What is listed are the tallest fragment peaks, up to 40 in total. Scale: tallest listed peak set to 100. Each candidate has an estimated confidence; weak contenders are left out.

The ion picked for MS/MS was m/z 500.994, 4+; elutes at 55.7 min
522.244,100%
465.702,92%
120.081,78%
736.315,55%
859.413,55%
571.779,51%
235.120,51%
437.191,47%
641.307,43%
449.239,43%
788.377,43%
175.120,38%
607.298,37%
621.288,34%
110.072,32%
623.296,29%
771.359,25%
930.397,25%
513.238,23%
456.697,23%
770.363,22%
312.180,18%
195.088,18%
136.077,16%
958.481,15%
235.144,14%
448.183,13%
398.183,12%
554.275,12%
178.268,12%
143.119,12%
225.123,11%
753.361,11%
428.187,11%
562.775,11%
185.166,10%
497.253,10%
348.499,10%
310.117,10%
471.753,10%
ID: PHYVGSFAVLGHDGDHHR - 99%
Backbone bonds with an ion: 15 of 17
Precursor neutral mass: 1999.947 Da
Peak identities: y1 = 175.120 | y2 = 312.180 | y3 = 449.239 | y3 2+ = 225.123 | y5 = 621.288 | y6 = 736.315 | y7 2+ = 437.191 | y8 = 930.397 | y8 2+ = 465.702 | y9 2+ = 522.244 | y9 3+ = 348.499 | y10 2+ = 571.779 | y11 2+ = 607.298 | b2 = 235.120 | b3 = 398.183 | b4 = 497.253 | b5 = 554.275 | b6 = 641.307 | b7 = 788.377 | b8 = 859.413 | b9 = 958.481 | y7-H2O 2+ = 428.187 | y8-H2O 2+ = 456.697 | y9-H2O 2+ = 513.238 | y10-H2O 2+ = 562.775 | b6-H2O = 623.296 | b7-H2O = 770.363 | int(GH) = 195.088 | int(GHD) = 310.117 | immonium H = 110.072 | immonium F = 120.081 | immonium Y = 136.077

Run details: Source organism: Rhizobium etli CFN 42. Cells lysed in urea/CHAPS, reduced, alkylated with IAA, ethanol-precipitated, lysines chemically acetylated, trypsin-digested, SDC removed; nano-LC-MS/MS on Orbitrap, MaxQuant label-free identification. Sample conditions: strain: CFN42; material: bacteroids from root nodules; setting: symbiosis with Phaseolus vulgaris; time: 18 days post-inoculation. For digestion, trypsin was used. For these measurements the instrument was LTQ and fragmentation was done by HCD.